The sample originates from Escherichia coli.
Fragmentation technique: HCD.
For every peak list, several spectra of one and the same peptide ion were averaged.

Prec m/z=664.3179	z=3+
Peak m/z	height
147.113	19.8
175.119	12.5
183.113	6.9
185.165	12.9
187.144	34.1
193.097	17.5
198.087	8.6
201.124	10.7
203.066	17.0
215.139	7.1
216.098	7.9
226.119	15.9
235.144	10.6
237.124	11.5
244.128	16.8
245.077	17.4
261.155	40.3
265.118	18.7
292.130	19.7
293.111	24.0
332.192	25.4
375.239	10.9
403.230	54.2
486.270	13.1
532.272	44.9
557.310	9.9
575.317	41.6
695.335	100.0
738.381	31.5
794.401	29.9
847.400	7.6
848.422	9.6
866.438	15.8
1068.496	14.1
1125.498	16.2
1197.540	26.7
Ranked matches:
* KFVQ[Deamidated]AYQSDEVYEAANK: secure, 98%
PTMs: deamidation on Q4
Molecular formula: C89H131N21O31
Calculated monoisotopic mass: 1989.9320 Da
Intensity explained: 81%
Backbone bonds with an ion: 12 of 16
From protein: D-methionine-binding lipoprotein MetQ (metQ, P28635)
Order not fixed by the main ion series: K1-V3, Q4-A5, S8-D9
Annotated peaks: 147.113 is y1, 198.087 is internal-QS-H2O, 203.066 is internal-SD, 216.098 is internal-QS, 244.128 is y2-NH3, 245.077 is internal-DE, 261.155 is y2, 265.118 is internal-YE-CO, 292.130 is internal-YQ, 293.111 is internal-YE, 332.192 is y3, 375.239 is b3, 403.230 is y4, 486.270 is b4-H2O, 532.272 is y5, 557.310 is b5-H2O, 575.317 is b5, 695.335 is y6, 738.381 is b6, 794.401 is y7, 848.422 is b7-H2O, 866.438 is b7, 1068.496 is b9, 1125.498 is y10, 1197.540 is b10